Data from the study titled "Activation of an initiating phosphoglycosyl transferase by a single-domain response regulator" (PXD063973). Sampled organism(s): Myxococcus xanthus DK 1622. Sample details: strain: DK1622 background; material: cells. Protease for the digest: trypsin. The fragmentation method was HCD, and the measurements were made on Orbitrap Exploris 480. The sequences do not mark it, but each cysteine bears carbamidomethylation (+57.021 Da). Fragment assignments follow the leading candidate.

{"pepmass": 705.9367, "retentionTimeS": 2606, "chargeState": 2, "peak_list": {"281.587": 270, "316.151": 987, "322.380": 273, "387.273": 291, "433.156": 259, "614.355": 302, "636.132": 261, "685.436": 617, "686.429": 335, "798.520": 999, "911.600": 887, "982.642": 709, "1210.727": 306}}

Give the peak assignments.
387.273 → y3 +VLR
685.436 → y6 +NAL
798.520 → y7 +L
911.600 → y8 +L
982.642 → y9 +A
316.151 → b3 +SLD

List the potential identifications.
SLDLALLNALVLR 99%

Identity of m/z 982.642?
For m/z 982.642, the assignment is y9: the last 9 residues (ALLNALVLR), charge 1+.

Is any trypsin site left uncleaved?
There are none.

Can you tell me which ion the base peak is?
At m/z 798.520 the ion is y7, which denotes the last 7 residues (LNALVLR), charge 1+.